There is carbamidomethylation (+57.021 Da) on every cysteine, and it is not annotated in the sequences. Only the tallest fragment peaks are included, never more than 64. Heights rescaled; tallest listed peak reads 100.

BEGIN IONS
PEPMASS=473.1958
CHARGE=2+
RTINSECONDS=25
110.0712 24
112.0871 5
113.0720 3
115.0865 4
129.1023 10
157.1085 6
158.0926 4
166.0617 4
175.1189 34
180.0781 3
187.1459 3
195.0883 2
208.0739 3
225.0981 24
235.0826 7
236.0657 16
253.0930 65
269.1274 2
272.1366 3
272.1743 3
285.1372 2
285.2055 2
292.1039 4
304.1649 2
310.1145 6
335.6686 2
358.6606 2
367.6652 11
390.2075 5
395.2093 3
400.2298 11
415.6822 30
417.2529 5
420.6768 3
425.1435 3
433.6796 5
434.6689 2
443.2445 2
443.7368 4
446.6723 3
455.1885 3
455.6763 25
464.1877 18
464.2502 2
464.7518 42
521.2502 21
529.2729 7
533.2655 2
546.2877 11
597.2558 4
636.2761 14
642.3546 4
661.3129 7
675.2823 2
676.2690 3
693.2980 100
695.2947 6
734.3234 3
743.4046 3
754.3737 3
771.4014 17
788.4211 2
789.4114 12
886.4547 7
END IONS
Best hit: DHGDMTNR
Est. probability: 0.99
PTMs: none; Chemical formula: C35H56N14O15S; Calculated monoisotopic mass: 944.3770 Da; Share of listed intensity explained: 58%; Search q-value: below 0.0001; Source protein: Pre-mRNA-processing-splicing factor 8 (PRPF8, Q6P2Q9); Location: 72-79; Protein's organism: Homo sapiens; Neutral mass: 944.377 Da; Order taken from the database: T6-N7
Assignments: 175.1189 is y1, 390.2075 is y3, 521.2502 is y4, 636.2761 is y5, 693.2980 is y6, 415.6822 is y7²⁺, 253.0930 is b2, 310.1145 is b3, 425.1435 is b4, 157.1085 is y1-H2O, 158.0926 is y1-NH3, 272.1366 is y2-NH3, 675.2823 is y6-H2O, 676.2690 is y6-NH3, 235.0826 is b2-H2O, 292.1039 is b3-H2O, 225.0981 is a2, 464.1877 is precursor-H2O²⁺, 195.0883 is HG internal, 110.0712 is Imm-H, 112.0871 is Imm-R-NH3

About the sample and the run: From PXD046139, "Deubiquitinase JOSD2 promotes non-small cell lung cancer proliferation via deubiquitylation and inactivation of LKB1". Sample organism: Homo sapiens. Sample details: material: cell lysate affinity pull-down. Peptides were generated by digestion with trypsin. Instrument used: Q Exactive Plus. Fragmentation used: HCD.